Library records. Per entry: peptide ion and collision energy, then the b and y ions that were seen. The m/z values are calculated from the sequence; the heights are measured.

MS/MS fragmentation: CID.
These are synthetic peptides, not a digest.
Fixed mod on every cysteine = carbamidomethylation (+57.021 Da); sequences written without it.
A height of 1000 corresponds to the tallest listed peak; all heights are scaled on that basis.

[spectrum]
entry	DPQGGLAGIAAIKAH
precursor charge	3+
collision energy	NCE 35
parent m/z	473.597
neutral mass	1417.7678
156.0768 (40) y1
213.0870 (50) b2
227.1139 (40) y2
234.6501 (10) y4++
270.1686 (60) y5++
305.6872 (160) y6++
341.1456 (70) b3
355.2088 (70) y3
362.2292 (30) y7++
390.7400 (120) y8++
398.1670 (80) b4
426.2585 (210) y9++
455.1885 (60) b5
468.2929 (20) y4
482.8005 (40) y10++
511.3113 (250) y11++
539.3300 (1000) y5
568.2725 (30) b6
596.8379 (40) b13++
603.8513 (230) y13++
610.3671 (220) y6
632.3564 (50) b14++
639.3097 (40) b7
696.3311 (140) b8
723.4512 (10) y7
780.4727 (30) y8
809.4152 (100) b9
880.4523 (30) b10
951.4894 (20) b11

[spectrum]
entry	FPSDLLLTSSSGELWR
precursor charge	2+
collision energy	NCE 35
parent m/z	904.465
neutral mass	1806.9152
332.1605 (10) b3
361.1983 (50) y2
447.1874 (60) b4
474.2823 (100) y3
560.2715 (60) b5
603.3250 (30) y4
660.3464 (160) y5
673.3555 (180) b6
738.8883 (10) y13++
747.3784 (190) y6
786.4396 (210) b7
830.9307 (70) y15++
834.4105 (380) y7
887.4873 (70) b8
921.4424 (540) y8
974.5193 (40) b9
1022.4902 (1000) y9
1061.5514 (30) b10
1135.5742 (740) y10
1148.5834 (30) b11
1248.6583 (330) y11
1334.6475 (50) b13
1361.7423 (100) y12
1447.7314 (40) b14
1476.7693 (40) y13
1563.8013 (80) y14
1633.8108 (50) b15

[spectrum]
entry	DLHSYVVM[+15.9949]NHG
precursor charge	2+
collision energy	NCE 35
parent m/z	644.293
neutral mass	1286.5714
213.0982 (30) y2
327.1411 (40) y3
336.6603 (10) y6++
366.1772 (270) b3
407.7083 (20) b7++
418.1920 (30) y7++
453.2092 (120) b4
474.1765 (150) y4
530.2375 (1000) y9++
538.2475 (40) b9++
573.2449 (270) y5
586.7795 (370) y10++
606.7770 (220) b10++
616.2725 (320) b5
672.3134 (190) y6
715.3409 (180) b6
814.4094 (110) b7
835.3767 (290) y7
922.4088 (660) y8
961.4448 (50) b8
1059.4677 (40) y9
1075.4877 (40) b9